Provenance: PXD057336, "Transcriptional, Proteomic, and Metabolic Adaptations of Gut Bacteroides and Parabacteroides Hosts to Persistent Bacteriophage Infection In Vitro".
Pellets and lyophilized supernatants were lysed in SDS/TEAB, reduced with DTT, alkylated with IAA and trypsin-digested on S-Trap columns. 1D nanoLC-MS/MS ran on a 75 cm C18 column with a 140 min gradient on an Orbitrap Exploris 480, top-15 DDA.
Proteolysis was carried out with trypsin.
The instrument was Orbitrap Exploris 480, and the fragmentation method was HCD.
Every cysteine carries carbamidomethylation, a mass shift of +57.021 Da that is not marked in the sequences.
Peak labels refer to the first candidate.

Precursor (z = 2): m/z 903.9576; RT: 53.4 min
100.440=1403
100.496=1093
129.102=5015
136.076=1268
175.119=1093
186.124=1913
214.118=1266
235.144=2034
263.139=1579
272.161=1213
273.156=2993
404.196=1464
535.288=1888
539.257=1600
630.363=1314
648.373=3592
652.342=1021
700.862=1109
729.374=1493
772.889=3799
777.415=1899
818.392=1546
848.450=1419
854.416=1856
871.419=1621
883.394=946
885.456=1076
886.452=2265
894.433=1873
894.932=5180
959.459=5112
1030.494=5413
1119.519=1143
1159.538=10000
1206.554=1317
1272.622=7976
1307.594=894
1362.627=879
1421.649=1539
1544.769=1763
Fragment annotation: 175.12 -> y1 +R, 539.26 -> y4 +YNS, 652.34 -> y5 +I, 959.46 -> y8 +GSY, 1030.49 -> y9 +A, 1159.54 -> y10 +E, 1272.62 -> y11 +I, 700.86 -> y12++ +K, 729.37 -> y13++ +G, 1544.77 -> y14 +S, 772.89 -> y14++, 854.42 -> y15++ +Y, 263.14 -> b2 +VY, 535.29 -> b5 +SGK, 648.37 -> b6 +I, 777.42 -> b7 +E, 848.45 -> b8 +A, 630.36 -> b6-H2O, 235.14 -> a2, 186.12 -> internal GK, 273.16 -> internal SGK, 136.08 -> immonium Y
Interpretation: VYSGKIEAGSYIYNSR
P(correct): 99%
Close rivals: nothing close
Modified residues: none
Intensity explained: 66%
Backbone bonds with an ion: 11 of 15
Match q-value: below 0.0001
Observed mass: 1805.901 Da